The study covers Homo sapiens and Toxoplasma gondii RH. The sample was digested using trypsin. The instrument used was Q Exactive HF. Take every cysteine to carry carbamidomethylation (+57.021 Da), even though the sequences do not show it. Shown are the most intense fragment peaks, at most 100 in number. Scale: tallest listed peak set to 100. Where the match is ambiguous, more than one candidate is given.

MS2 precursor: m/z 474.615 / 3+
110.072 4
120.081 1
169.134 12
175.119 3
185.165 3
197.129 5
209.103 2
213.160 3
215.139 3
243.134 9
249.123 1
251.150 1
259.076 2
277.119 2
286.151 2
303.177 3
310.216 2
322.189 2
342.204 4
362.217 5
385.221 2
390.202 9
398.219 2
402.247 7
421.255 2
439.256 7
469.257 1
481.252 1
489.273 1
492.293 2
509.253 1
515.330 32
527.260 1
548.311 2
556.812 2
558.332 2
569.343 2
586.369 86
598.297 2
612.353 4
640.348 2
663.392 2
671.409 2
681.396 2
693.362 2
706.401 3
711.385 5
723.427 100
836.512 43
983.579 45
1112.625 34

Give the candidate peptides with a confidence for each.
PVLEFLHALVQR
ID confidence: 0.99

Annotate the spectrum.
| m/z | ion |
|---|---|
| 175.12 | y(1) |
| 303.18 | y(2) |
| 402.25 | y(3) |
| 515.33 | y(4) |
| 586.37 | y(5) |
| 723.43 | y(6) |
| 362.22 | y(6)^2 |
| 836.51 | y(7) |
| 983.58 | y(8) |
| 492.29 | y(8)^2 |
| 1112.63 | y(9) |
| 556.81 | y(9)^2 |
| 197.13 | b(2) |
| 310.22 | b(3) |
| 439.26 | b(4) |
| 286.15 | y(2)-NH3 |
| 385.22 | y(3)-NH3 |
| 569.34 | y(5)-NH3 |
| 706.40 | y(6)-NH3 |
| 681.40 | b(6)-H2O |
| 169.13 | a(2) |
| 185.17 | int VL-CO |
| 209.10 | int HA |
| 213.16 | int VL |
| 215.14 | int LE-CO |
| 243.13 | int LE |
| 249.12 | int EF-CO |
| 251.15 | int LH |
| 277.12 | int EF |
| 322.19 | int LHA |
| 342.20 | int VLE |
| 390.20 | int LEF |
| 398.22 | int FLH |
| 421.26 | int HALV |
| 469.26 | int FLHA |
| 489.27 | int VLEF |
| 527.26 | int EFLH |
| 110.07 | Imm-H |
| 120.08 | Imm-F |